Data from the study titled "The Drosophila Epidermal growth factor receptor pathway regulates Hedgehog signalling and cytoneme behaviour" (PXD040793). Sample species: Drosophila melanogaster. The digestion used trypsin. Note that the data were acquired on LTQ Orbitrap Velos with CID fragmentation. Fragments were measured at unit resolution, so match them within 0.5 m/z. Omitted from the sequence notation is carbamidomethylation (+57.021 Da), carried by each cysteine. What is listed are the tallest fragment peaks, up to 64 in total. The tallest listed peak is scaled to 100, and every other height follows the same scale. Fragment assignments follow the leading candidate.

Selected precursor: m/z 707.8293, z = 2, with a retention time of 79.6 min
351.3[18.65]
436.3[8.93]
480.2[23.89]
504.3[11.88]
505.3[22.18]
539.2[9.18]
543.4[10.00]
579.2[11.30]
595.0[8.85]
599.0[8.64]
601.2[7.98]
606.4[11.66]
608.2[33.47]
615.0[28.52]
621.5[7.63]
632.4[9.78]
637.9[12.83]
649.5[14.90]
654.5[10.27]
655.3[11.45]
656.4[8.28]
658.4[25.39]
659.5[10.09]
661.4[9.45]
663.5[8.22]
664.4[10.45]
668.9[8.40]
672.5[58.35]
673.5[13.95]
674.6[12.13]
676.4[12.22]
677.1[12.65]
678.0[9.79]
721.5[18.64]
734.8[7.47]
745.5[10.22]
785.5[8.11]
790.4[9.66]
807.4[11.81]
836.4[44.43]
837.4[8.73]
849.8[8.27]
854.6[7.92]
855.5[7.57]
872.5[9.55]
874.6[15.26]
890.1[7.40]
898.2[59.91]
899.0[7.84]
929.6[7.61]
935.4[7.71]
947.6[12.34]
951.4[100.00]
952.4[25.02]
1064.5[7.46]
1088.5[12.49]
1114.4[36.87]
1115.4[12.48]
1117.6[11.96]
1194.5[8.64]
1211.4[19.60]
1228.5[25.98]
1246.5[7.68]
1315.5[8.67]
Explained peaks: y8 = 951.4, y7 = 836.4, y9 = 1114.4, y5 = 608.2, y10²⁺ = 615.0, y10 = 1228.5, y11²⁺ = 658.4, y8 isotope = 952.4, y4 = 480.2, b10 = 1211.4, y3 = 351.3, y6 = 721.5, y9 isotope = 1115.4, b7 = 807.4, b5 = 579.2, a4 = 436.3, y7 isotope = 837.4, y11 = 1315.5, b10-NH3 = 1194.5, b8 = 935.4, b9 = 1064.5
Candidate: VSNYDDLQEFGK - high, 99%
Theoretical neutral mass: 1413.6412 Da
Precursor mass error: +2.0 ppm
Bond coverage: 10 of 11
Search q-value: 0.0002
Stretches of unproven order: G11-K12